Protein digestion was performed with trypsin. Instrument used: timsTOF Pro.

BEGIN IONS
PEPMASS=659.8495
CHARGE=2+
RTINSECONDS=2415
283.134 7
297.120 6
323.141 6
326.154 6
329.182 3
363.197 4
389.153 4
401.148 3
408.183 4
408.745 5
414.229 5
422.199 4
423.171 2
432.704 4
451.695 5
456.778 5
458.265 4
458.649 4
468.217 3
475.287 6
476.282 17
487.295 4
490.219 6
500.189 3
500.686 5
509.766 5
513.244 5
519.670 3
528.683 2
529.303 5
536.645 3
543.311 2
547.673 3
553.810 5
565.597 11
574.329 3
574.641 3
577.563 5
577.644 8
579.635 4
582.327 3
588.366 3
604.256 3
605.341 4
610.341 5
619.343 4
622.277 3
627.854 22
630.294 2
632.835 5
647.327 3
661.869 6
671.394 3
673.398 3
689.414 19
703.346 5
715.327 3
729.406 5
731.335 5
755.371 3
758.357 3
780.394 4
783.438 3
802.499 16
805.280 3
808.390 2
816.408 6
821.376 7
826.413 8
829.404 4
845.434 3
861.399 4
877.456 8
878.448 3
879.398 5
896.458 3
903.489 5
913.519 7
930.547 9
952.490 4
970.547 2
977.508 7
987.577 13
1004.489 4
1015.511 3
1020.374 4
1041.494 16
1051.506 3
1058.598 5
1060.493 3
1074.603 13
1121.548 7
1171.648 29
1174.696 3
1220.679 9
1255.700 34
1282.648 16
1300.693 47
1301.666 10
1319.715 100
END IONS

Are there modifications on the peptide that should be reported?
Yes, record oxidation on M1.

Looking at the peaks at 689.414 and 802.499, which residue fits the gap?
A difference of 113.085 is observed; it matches leucine or isoleucine (L/I), residue mass 113.084.

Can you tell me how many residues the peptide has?
12 residues in total.

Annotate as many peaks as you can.
- y4, 475.287
- y5 +I, 588.366
- y6 +T, 689.414
- y7 +L, 802.499
- y8 +Q, 930.547
- y9 +G, 987.577
- y10 +S, 1074.603
- y11 +P, 1171.648
- b4, 389.153
- b6 +QL, 630.294
- b7 +T, 731.335
- y4-NH3, 458.265
- y6-H2O, 671.394
- y8-NH3, 913.519
- y8-H2O++, 456.778
- y9-NH3, 970.547
- y10-NH3++, 529.303
- b5-NH3, 500.189
- b8-H2O, 826.413
- b10-H2O, 1041.494
- parent-CH4SO++, 627.854
- internal-TIN, 329.182

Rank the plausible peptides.
M[+15.9949]PSGQLTINTLK - almost certain, 99%

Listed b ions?
b4, b6 and b7.

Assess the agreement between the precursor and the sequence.
Error in ppm: -8.9 (calculated m/z 659.8554).

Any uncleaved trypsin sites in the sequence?
No, none.

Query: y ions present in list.
y4, y5, y6, y7, y8, y9, y10 and y11.